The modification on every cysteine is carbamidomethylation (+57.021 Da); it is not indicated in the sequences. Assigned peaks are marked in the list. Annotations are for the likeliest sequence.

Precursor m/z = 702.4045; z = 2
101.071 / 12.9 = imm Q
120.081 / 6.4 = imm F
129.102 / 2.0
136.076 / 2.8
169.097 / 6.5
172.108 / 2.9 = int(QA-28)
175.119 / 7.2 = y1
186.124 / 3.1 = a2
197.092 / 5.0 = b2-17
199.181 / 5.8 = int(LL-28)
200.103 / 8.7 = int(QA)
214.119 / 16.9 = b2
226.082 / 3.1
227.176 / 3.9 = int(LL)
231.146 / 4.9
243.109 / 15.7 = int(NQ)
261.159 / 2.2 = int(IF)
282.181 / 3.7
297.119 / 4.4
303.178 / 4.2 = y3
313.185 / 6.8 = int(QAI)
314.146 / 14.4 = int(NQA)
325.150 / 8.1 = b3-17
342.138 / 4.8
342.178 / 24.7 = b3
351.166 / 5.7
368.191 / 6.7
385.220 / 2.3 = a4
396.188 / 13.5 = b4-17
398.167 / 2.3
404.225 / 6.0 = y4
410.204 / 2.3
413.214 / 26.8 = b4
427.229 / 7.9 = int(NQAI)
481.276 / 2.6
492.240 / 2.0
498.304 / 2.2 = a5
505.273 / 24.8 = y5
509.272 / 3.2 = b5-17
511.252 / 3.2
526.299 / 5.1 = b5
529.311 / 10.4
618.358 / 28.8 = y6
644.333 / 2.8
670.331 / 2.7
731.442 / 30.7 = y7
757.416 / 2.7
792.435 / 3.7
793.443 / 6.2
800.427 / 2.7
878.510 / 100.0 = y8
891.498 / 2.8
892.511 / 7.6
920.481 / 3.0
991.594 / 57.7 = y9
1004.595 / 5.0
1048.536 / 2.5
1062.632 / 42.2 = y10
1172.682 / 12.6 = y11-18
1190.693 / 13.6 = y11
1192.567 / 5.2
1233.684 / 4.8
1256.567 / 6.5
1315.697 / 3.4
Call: VNQAIFLLTTGAR - 0.50; else VNQAIFLITTGAR - 0.50
Leucine and isoleucine cannot be told apart here.

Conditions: In terms of species, the sample is from Arabidopsis thaliana. The sample: strain: Col-0; material: root; treatment: biotin 150 µM, 1 h; extract: streptavidin pull-down of biotinylated proteins. The proteins were cleaved with trypsin. Measurements were performed with Q Exactive HF as the instrument. Where isotope peaks gave a fragment's charge, it was converted to its singly charged m/z.